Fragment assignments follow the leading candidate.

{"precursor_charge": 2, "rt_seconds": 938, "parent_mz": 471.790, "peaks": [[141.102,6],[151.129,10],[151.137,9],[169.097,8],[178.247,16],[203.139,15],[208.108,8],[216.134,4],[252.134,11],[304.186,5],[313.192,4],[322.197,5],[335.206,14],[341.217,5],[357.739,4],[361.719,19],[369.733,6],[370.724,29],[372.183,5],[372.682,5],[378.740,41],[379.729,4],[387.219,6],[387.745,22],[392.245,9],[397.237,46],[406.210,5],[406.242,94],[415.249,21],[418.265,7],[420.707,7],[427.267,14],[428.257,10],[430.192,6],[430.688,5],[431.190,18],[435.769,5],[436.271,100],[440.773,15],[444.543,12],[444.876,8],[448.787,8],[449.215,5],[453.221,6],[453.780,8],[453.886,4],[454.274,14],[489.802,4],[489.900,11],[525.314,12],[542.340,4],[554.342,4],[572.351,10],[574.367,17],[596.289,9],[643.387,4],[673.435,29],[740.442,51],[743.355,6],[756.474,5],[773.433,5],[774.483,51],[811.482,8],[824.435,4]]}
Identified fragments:
y2 +AL 203.139
y4 +SK 418.265
y5 +R 574.367
y6 +V 673.435
y7 +T 774.483
y7(2+) 387.745
y8(2+) +P 436.271
b2 +AP 169.097
b5 +TVR 525.314
b7 +SK 740.442
b7(2+) 370.724
b8 +A 811.482
b8(2+) 406.242
y7-H2O 756.474
y7-H2O(2+) 378.740
y8-H2O(2+) 427.267
b3-H2O 252.134
b7-H2O(2+) 361.719
b8-H2O(2+) 397.237
a2 141.102
internal SK 216.134
internal PTVR 454.274
Hits: {"APTVRSKAL": "99%"}
PTMs: none
Measured neutral mass: 941.565 Da
Residues the ladder does not order: S6-K7

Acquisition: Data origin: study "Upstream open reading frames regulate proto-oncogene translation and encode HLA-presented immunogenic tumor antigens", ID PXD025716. The sample is from Homo sapiens. The peptides under study were measured in the absence of a protease digestion step. Which fragmentation method? CID.